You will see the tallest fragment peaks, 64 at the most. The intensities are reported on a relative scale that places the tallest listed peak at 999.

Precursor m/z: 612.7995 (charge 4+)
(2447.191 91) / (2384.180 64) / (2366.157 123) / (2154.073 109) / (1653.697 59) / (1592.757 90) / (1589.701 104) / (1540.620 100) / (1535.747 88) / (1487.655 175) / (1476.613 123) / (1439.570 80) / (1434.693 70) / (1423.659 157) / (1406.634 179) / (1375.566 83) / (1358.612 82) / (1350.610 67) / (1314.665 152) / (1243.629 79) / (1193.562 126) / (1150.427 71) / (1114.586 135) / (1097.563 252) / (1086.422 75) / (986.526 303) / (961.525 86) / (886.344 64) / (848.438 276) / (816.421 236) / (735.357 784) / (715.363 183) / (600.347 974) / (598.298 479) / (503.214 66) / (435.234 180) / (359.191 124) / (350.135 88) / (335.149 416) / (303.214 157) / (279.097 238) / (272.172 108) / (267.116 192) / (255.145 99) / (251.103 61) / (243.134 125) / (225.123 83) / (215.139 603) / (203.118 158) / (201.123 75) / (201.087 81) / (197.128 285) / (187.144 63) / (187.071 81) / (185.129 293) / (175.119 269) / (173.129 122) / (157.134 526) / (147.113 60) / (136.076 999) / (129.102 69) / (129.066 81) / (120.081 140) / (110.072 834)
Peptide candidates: {"M[Oxidation]FSERPLHTNEEIIHYYPR": "firm, 99%"}
Precursor error: -0.1 ppm | Explained intensity: 39% | Backbone bonds with an ion: 10 of 18 | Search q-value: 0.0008
Ion assignments:
(2447.191 91) (unassigned) / (2384.180 64) (unassigned) / (2366.157 123) (unassigned) / (2154.073 109) (y17) / (1653.697 59) (unassigned) / (1592.757 90) (unassigned) / (1589.701 104) (unassigned) / (1540.620 100) (unassigned) / (1535.747 88) (unassigned) / (1487.655 175) (b12) / (1476.613 123) (unassigned) / (1439.570 80) (unassigned) / (1434.693 70) (y11) / (1423.659 157) (b12-CH4SO) / (1406.634 179) (unassigned) / (1375.566 83) (unassigned) / (1358.612 82) (b11) / (1350.610 67) (unassigned) / (1314.665 152) (unassigned) / (1243.629 79) (unassigned) / (1193.562 126) (unassigned) / (1150.427 71) (unassigned) / (1114.586 135) (unassigned) / (1097.563 252) (unassigned) / (1086.422 75) (unassigned) / (986.526 303) (unassigned) / (961.525 86) (y7) / (886.344 64) (unassigned) / (848.438 276) (y6) / (816.421 236) (unassigned) / (735.357 784) (y5) / (715.363 183) (unassigned) / (600.347 974) (unassigned) / (598.298 479) (y4) / (503.214 66) (unassigned) / (435.234 180) (y3) / (359.191 124) (unassigned) / (350.135 88) (unassigned) / (335.149 416) (unassigned) / (303.214 157) (unassigned) / (279.097 238) (unassigned) / (272.172 108) (y2) / (267.116 192) (a2) / (255.145 99) (y2-NH3) / (251.103 61) (unassigned) / (243.134 125) (unassigned) / (225.123 83) (unassigned) / (215.139 603) (unassigned) / (203.118 158) (unassigned) / (201.123 75) (unassigned) / (201.087 81) (unassigned) / (197.128 285) (unassigned) / (187.144 63) (unassigned) / (187.071 81) (unassigned) / (185.129 293) (unassigned) / (175.119 269) (y1) / (173.129 122) (unassigned) / (157.134 526) (unassigned) / (147.113 60) (unassigned) / (136.076 999) (Y immonium) / (129.102 69) (unassigned) / (129.066 81) (unassigned) / (120.081 140) (F immonium) / (110.072 834) (H immonium)

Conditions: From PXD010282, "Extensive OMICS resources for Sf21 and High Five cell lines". Species in the dataset: Spodoptera frugiperda and Trichoplusia ni. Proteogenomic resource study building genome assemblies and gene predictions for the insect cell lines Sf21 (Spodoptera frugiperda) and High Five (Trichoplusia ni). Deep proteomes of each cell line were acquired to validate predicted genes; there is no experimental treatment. The sample was digested using trypsin. Fragments with a clear isotope pattern were recalculated as singly charged ions.